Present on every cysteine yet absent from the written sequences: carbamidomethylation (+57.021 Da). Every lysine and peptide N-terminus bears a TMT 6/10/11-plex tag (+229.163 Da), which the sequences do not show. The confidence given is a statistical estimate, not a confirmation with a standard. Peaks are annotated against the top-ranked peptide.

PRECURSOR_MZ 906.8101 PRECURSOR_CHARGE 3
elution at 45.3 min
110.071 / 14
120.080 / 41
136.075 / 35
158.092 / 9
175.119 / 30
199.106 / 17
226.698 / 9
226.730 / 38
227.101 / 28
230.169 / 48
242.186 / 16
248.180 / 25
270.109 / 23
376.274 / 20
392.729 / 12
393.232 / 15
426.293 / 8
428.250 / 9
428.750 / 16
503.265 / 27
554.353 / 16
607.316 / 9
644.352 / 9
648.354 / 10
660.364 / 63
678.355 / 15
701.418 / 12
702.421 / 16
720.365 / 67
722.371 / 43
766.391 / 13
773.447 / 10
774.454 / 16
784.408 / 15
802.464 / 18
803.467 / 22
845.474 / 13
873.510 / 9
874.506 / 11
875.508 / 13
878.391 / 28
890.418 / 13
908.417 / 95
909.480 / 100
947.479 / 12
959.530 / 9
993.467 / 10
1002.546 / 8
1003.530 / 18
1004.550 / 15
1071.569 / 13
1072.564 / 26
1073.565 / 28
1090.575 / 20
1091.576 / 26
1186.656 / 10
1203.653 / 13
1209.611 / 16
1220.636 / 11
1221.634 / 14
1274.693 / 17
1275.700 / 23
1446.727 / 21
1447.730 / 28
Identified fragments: 175.12 y1; 660.36 y6; 773.45 y7; 1072.56 y10; 722.37 y20^3; 426.29 b2; 554.35 b3; 701.42 b4; 802.46 b5; 873.51 b6; 1002.55 b7; 158.09 y1-17; 1071.57 b8-18; 120.08 Imm-F; 230.17 cleaved tag; 1073.57 y10 isotope
ID: PVQFTAESLAPEFNNAIPSSLTR (90%)
Formula: C119[13C]4H193N30[15N]O38
Calculated mass: 2717.4227 Da
Precursor error: -5.2 ppm
Share of listed intensity explained: 27%
Bond coverage: 10 of 22
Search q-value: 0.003

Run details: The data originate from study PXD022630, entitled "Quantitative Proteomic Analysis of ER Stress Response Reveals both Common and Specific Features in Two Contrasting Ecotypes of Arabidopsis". The sample originates from Arabidopsis thaliana. The peptides result from digestion with trypsin. These are HCD spectra acquired on Q Exactive.